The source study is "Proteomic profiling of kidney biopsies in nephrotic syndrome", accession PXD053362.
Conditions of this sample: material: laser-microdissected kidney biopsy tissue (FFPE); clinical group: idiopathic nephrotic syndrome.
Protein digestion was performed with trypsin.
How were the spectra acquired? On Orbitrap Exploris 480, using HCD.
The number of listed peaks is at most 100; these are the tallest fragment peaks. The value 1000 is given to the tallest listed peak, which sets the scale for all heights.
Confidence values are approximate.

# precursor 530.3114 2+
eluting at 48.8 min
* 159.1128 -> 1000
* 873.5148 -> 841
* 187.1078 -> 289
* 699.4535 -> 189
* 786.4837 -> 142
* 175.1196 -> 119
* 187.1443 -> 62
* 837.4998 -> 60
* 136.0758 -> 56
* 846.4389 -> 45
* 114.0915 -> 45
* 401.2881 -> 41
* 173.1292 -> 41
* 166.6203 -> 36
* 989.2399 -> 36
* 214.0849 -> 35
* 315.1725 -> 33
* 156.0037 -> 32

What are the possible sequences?
SVSSGIQLIR (prob. 0.99)

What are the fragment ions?
175.1196: y1
401.2881: y3
699.4535: y6
786.4837: y7
873.5148: y8
187.1078: b2
159.1128: a2

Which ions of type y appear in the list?
y1, y3, y6, y7 and y8.

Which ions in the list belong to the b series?
b2.

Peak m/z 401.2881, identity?
At m/z 401.2881 the ion is y3, which denotes the last 3 residues (LIR), charge 1+.